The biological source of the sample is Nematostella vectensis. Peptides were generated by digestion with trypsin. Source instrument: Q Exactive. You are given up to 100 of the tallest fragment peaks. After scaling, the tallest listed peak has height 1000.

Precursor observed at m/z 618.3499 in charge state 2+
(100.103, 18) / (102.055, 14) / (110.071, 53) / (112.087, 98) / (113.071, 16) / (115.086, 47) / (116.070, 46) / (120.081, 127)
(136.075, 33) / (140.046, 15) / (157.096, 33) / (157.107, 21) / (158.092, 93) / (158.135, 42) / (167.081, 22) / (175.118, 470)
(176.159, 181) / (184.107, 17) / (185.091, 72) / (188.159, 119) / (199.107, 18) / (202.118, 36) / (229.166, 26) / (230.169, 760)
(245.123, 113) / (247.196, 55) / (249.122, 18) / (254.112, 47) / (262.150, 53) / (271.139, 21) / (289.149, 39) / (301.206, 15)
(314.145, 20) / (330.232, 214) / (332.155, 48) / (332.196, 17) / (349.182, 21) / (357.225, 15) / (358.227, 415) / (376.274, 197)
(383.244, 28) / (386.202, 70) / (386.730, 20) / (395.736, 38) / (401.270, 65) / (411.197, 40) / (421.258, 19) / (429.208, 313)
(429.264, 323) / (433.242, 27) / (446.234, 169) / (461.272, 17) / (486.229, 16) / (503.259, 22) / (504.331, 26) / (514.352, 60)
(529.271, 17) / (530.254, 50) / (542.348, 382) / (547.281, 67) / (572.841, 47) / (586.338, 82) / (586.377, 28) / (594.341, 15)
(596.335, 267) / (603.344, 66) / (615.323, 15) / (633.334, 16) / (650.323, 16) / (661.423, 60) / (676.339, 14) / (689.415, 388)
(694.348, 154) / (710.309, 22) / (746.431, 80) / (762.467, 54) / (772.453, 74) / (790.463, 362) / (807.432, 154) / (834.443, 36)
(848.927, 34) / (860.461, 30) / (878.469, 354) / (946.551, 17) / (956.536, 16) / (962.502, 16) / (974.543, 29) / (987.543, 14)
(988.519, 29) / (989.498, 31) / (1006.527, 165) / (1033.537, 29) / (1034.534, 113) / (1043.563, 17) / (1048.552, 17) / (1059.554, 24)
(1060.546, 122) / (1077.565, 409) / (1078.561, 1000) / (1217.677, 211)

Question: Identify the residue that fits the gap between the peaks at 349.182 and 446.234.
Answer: Observed difference: 97.052. Matching residue: proline (P). Residue mass: 97.053.

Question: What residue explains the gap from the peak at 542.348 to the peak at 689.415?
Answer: The interval measures 147.067 and matches phenylalanine (F), residue mass 147.068.

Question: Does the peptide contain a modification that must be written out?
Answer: Yes, report a TMT 6/10/11-plex tag on the N-terminus.

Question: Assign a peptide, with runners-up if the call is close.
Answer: {"(+229.16)-QALFTPSSR": "99%"}

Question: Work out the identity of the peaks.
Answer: 175.118 y_1 | 262.150 y_2 | 349.182 y_3 | 446.234 y_4 | 547.281 y_5 | 694.348 y_6 | 807.432 y_7 | 878.469 y_8 | 358.227 b_1 | 429.264 b_2 | 542.348 b_3 | 689.415 b_4 | 790.463 b_5 | 974.543 b_7 | 157.107 y_1-H2O | 158.092 y_1-NH3 | 245.123 y_2-NH3 | 332.155 y_3-NH3 | 429.208 y_4-NH3 | 529.271 y_5-H2O | 530.254 y_5-NH3 | 676.339 y_6-H2O | 860.461 y_8-H2O | 772.453 b_5-H2O | 956.536 b_7-H2O | 1043.563 b_8-H2O | 330.232 a_1 | 401.270 a_2 | 514.352 a_3 | 661.423 a_4 | 762.467 a_5 | 946.551 a_7 | 157.096 internal PS-CO | 167.081 internal PS-H2O | 185.091 internal PS | 199.107 internal TP | 249.122 internal FT | 332.196 internal ALF | 433.242 internal ALFT | 112.087 R-NH3 immonium | 120.081 F immonium | 230.169 cleaved tag

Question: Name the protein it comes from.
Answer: E3 ubiquitin-protein ligase UBR4 (NEMVEDRAFT_v1g183554, A7RYW5), residues 1145 to 1153.